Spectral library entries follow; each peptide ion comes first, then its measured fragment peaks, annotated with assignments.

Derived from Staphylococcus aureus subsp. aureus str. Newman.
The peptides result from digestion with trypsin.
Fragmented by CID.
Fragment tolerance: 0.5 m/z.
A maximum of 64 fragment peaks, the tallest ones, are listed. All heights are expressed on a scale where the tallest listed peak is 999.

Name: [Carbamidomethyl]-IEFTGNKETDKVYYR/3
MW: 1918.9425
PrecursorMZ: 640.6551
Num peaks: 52
201.15 10
272.22 72 a2
273.27 11
300.13 77 b2
301.23 20
364.94 30 y5++
447.21 21 b3
472.75 16
473.40 18
501.27 37 y3
502.27 12 y3 isotope
541.19 55 y13+++
548.38 11
578.28 15
584.00 19
584.93 11
587.75 15
600.40 47 y4
601.45 23
605.51 12
620.14 19
625.85 185
626.62 37
629.07 41
631.79 18
632.54 10
687.08 94 y11++
687.98 17
701.17 14
710.67 12
728.46 41 y5
729.49 18 y5 isotope
737.63 185 y12++
738.53 50
739.58 25
771.96 13
777.65 235
778.52 19
802.20 108 y13-H2O++
803.04 45
811.16 999 y13++
811.94 189
817.25 24
866.98 79
875.74 252 y14++
876.54 55
880.69 11
881.69 11
893.47 15
976.52 16 b8
1192.65 15
1193.87 11
Confidence in the match: probable

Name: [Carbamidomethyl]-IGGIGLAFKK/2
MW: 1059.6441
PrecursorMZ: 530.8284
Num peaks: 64
215.15 42
228.12 192 b2
275.29 64 y2
276.13 45
285.20 217 b3
290.25 41
370.29 190 a4
389.38 39
398.28 90 b4
410.35 61
422.31 114 y3
423.38 77
445.91 124 y9++
452.00 59
455.28 85 b5
460.00 43
473.98 40
493.31 146 y4
495.35 75
496.30 49
502.34 57
508.37 999
512.22 54
513.28 105
514.06 46
516.04 39
518.76 84
519.48 43
521.53 369 parent-H2O++
522.44 264
524.36 85
551.48 51
568.41 69 b6
572.88 48
603.74 52
606.40 123 y5
614.80 41
616.59 45
622.50 67
628.16 40
628.98 40
637.15 75
639.47 141 b7
644.71 45
653.63 84
662.61 123
663.47 698 y6
664.49 102 y6 isotope
674.89 41
675.69 46
746.51 80
769.37 42
776.52 123 y7
786.41 92 b8
833.57 641 y8
834.52 100 y8 isotope
844.73 61
845.55 222
846.58 59
890.61 780 y9
891.61 149 y9 isotope
914.58 72 b9
932.66 50
946.77 53
Confidence in the match: probable